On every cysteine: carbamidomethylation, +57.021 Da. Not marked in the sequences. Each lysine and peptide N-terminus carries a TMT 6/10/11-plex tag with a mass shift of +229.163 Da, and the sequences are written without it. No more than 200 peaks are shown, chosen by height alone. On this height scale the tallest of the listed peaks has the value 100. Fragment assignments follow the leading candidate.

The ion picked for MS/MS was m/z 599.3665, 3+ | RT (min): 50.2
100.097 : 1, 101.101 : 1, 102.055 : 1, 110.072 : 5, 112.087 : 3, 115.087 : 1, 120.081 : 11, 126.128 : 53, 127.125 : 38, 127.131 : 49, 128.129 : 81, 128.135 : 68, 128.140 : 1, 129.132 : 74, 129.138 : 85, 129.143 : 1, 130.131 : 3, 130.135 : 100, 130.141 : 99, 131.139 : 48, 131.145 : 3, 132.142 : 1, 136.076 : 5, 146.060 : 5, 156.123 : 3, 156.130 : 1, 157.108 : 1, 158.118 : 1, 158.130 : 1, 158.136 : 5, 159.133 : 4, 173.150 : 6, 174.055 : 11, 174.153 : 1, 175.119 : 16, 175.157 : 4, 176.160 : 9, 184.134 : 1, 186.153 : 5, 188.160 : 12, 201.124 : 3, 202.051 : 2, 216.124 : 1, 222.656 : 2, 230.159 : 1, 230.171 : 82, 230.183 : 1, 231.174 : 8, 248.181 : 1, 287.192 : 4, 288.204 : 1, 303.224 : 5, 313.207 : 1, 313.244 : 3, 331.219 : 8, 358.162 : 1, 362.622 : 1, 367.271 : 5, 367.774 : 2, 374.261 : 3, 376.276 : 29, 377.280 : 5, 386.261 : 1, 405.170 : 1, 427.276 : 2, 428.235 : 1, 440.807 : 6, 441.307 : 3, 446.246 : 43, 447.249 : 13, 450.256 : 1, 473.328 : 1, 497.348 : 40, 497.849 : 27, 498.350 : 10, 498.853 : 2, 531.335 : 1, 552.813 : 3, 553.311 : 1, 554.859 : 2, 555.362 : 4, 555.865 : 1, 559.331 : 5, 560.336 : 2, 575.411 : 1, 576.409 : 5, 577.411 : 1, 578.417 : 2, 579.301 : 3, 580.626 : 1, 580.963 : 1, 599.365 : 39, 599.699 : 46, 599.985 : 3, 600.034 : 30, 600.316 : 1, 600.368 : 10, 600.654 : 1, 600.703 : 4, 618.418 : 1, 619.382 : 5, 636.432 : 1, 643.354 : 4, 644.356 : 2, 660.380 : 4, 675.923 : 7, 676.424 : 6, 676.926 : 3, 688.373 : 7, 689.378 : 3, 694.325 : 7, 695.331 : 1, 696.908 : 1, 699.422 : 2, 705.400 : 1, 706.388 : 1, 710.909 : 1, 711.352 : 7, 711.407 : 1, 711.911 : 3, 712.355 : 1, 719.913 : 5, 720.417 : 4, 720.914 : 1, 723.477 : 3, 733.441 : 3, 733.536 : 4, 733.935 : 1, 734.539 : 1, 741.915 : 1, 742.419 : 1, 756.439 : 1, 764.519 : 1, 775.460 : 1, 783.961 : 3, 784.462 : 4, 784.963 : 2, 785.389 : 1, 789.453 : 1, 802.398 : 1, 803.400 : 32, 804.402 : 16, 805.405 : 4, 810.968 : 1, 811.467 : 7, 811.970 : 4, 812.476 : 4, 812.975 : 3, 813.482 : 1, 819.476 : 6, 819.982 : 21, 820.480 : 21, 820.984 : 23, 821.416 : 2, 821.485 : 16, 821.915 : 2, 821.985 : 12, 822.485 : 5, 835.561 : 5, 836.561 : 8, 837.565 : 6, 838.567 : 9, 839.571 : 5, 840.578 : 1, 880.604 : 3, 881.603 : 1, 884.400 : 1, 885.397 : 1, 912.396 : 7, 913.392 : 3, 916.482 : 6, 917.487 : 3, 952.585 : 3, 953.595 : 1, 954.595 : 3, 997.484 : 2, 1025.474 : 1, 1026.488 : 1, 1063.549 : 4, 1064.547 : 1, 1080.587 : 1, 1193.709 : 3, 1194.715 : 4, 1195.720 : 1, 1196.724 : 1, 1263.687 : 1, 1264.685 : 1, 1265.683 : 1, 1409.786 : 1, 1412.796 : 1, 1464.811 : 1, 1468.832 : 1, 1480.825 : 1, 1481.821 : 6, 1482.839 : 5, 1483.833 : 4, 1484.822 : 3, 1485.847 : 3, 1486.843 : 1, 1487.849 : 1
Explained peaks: 376.276 [y1] | 733.536 [y2] | 367.271 [y2 2+] | 880.604 [y3] | 440.807 [y3 2+] | 497.348 [y4 2+] | 554.859 [y5 2+] | 619.382 [y6 2+] | 675.923 [y7 2+] | 733.441 [y8 2+] | 331.219 [b1] | 446.246 [b2] | 559.331 [b3] | 688.373 [b4] | 803.400 [b5] | 916.482 [b6] | 1063.549 [b7] | 710.909 [b8 2+] | 428.235 [b2-H2O] | 785.389 [b5-H2O] | 303.224 [a1] | 531.335 [a3] | 660.380 [a4] | 599.365 [precursor 3+] | 358.162 [DIE internal] | 618.418 [LFK internal] | 102.055 [Imm-E] | 120.081 [Imm-F] | 230.171 [tag ion] | 126.128 [reporter] | 127.125 [reporter] | 127.131 [reporter] | 128.129 [reporter] | 128.135 [reporter] | 128.140 [reporter] | 129.132 [reporter] | 129.138 [reporter] | 129.143 [reporter] | 130.131 [reporter] | 130.135 [reporter] | 130.141 [reporter] | 131.139 [reporter] | 131.145 [reporter] | 132.142 [reporter M+1] | 231.174 [tag ion M+1] | 367.774 [y2 2+ M+1] | 377.280 [y1 M+1] | 441.307 [y3 2+ M+1] | 447.249 [b2 M+1] | 497.849 [y4 2+ M+1] | 498.350 [y4 2+ M+2] | 498.853 [y4 2+ M+3] | 560.336 [b3 M+1] | 599.699 [precursor 3+ M+1] | 600.034 [precursor 3+ M+2] | 600.368 [precursor 3+ M+3] | 676.424 [y7 2+ M+1] | 676.926 [y7 2+ M+2] | 689.378 [b4 M+1] | 711.407 [b8 2+ M+1] | 734.539 [y2 M+1] | 804.402 [b5 M+1] | 805.405 [b5 M+2] | 881.603 [y3 M+1] | 917.487 [b6 M+1] | 1064.547 [b7 M+1]
Match: TDIEDLFKK
How sure: 0.99
Mods: only the fixed ones
Formula: C74[13C]12H141N14[15N]3O23
Monoisotopic mass: 1795.0700 Da
Mass error: +4.3 ppm
Share of listed intensity explained: 73%
Backbone bonds with an ion: 8 of 8
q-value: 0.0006
Protein's organism: Mus musculus
Measured neutral mass: 1795.078 Da

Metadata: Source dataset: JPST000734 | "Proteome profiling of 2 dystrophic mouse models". Sample: Mus musculus. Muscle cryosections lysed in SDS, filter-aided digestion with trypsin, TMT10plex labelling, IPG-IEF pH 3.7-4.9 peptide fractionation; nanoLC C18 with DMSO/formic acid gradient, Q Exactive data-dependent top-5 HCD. The digesting enzyme was trypsin. The mass spectrometer used was Q Exactive, with HCD as the fragmentation method.